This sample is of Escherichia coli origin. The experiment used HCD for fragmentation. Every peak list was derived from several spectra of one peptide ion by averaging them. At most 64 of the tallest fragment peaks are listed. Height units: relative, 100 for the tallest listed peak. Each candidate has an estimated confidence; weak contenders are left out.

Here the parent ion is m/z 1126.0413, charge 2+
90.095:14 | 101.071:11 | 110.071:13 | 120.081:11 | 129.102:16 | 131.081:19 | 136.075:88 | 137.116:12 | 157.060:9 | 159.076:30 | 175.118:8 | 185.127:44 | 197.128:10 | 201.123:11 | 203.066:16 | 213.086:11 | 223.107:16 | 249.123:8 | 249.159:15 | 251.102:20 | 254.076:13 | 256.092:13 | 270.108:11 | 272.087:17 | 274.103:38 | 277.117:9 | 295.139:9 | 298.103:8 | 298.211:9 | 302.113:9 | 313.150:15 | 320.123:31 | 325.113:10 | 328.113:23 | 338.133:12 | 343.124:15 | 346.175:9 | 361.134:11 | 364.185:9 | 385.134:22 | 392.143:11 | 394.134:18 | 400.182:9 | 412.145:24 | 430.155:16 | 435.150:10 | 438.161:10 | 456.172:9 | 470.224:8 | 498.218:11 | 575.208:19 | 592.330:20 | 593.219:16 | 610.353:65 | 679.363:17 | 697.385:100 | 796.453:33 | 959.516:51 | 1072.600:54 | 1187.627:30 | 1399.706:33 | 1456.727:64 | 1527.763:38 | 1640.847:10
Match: SADSSYLAGPDDIYVSPSQIR[+10.0083]
Assignment confidence: 99%
Calculated mass: 2250.0680 Da
From protein: Transcription termination factor Rho (rho, P0AG30)
Position in protein: 67-87
Taxon: Escherichia coli
Residues whose order the peaks leave open: S1-A2, S5-Y6, P10-D11, P17-Q19
Peak labels: 185.13 is y1, 298.21 is y2, 610.35 is y5, 697.39 is y6, 796.45 is y7, 959.52 is y8, 1072.60 is y9, 1187.63 is y10, 1399.71 is y12, 1456.73 is y13, 1527.76 is y14, 1640.85 is y15, 159.08 is b2, 274.10 is b3, 361.13 is b4, 256.09 is b3-H2O, 343.12 is b4-H2O, 430.16 is b5-H2O, 593.22 is b6-H2O, 131.08 is a2, 203.07 is int DS, 213.09 is int PD, 223.11 is int SY-CO, 251.10 is int SY, 270.11 is int GPD, 295.14 is int PSQ-H2O, 313.15 is int PSQ, 320.12 is int SSY-H2O, 328.11 is int PDD, 338.13 is int SSY, 346.18 is int SYL-H2O, 364.19 is int SYL, 385.13 is int GPDD, 400.18 is int SPSQ, 101.07 is immonium Q, 136.08 is immonium Y